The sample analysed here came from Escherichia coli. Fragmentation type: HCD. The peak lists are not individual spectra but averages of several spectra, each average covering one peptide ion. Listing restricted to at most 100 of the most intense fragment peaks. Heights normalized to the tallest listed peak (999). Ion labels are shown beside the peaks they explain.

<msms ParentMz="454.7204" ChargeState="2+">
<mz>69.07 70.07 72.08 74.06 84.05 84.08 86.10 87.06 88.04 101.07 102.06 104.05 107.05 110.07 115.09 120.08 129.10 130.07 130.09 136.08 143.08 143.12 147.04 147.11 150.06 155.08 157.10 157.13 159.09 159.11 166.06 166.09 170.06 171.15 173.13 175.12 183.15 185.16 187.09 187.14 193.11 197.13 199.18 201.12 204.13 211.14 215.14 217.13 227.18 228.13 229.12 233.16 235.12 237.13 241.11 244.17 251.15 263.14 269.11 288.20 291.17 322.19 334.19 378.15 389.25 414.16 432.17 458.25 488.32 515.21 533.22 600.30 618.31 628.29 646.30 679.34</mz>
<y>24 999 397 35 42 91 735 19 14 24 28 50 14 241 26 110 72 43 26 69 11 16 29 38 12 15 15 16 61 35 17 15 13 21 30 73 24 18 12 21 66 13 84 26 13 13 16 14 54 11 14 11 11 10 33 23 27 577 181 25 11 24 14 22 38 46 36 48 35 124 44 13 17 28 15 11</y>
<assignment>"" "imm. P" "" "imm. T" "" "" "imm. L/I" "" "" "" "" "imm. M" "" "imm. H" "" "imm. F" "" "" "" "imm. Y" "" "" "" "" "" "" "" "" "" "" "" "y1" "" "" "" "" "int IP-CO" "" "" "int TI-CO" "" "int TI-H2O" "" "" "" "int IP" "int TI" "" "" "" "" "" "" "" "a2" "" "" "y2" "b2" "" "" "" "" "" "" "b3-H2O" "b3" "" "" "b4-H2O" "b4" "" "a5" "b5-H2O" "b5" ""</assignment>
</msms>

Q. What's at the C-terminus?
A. Phenylalanine (F).

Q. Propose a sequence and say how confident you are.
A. HMYTIPF (firm)